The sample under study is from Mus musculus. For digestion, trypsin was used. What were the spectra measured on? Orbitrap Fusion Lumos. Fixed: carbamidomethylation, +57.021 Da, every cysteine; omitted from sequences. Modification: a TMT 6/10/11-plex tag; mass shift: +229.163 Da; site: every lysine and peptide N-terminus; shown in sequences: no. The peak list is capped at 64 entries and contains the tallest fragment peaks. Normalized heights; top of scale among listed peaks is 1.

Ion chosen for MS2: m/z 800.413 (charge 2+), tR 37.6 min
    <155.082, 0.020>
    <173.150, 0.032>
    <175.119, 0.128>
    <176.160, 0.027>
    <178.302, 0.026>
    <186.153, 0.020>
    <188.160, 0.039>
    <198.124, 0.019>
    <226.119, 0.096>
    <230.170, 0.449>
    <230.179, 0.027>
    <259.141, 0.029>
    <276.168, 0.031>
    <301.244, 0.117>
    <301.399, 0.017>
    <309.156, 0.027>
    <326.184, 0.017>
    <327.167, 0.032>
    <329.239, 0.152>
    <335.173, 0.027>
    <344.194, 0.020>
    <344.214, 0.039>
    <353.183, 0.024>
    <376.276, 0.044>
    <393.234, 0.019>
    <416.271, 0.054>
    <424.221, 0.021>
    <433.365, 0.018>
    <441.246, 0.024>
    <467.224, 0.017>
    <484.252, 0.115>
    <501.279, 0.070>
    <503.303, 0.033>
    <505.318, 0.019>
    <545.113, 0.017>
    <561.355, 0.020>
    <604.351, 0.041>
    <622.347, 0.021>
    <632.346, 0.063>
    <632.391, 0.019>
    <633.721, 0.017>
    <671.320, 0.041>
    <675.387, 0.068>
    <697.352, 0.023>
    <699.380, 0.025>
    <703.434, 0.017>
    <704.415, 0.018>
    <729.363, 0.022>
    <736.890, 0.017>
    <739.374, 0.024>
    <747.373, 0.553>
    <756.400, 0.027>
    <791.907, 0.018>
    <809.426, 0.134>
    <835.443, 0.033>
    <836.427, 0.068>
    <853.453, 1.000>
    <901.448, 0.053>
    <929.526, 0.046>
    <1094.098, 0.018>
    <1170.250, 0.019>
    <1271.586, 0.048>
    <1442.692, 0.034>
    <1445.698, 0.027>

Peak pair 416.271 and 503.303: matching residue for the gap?
The difference is 87.032, which corresponds to serine (S), residue mass 87.032.

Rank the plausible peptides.
VSSEDPGPTPQTR (prob. 0.99)

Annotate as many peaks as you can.
y(1): 175.119
y(2): 276.168
y(4): 501.279
y(6): 699.380
y(7): 756.400
y(8): 853.453
y(12): 1271.586
b(1): 329.239
b(2): 416.271
b(3): 503.303
b(4): 632.346
b(5): 747.373
b(7): 901.448
y(2)-NH3: 259.141
y(4)-NH3: 484.252
y(7)-NH3: 739.374
y(8)-H2O: 835.443
y(8)-NH3: 836.427
b(5)-H2O: 729.363
a(1): 301.244
a(4): 604.351
parent-NH3++: 791.907
internal PG: 155.082
internal PQ-CO: 198.124
internal PQ: 226.119
internal TPQ-H2O: 309.156
internal TPQ: 327.167
internal PGPT: 353.183
internal PTPQ: 424.221
cleaved tag: 230.170

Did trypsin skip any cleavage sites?
It has none.

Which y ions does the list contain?
y1, y2, y4, y6, y7, y8 and y12.